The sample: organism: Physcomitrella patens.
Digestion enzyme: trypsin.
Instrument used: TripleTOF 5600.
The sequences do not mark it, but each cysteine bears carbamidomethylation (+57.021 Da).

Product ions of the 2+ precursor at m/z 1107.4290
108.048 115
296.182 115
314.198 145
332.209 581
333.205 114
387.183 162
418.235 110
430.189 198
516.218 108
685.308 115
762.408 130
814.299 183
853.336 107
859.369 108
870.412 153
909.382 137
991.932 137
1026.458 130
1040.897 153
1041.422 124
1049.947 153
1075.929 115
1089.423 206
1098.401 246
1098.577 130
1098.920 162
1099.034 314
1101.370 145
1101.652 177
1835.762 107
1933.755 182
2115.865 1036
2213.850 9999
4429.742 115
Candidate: KEEPKEES[Phospho]DDDM[Oxidation]GFSLFD [0.75]; else KEEPKEESDDDM[Oxidation]GFS[Phospho]LFD [0.10]
Same sequence; the site is what is uncertain.
Measured neutral mass: 2212.843 Da
Fragment matches for the first candidate: 1098.40 precursor-H2O(2+), 387.18 b3, 870.41 b7, 1040.90 b17(2+), 685.31 y6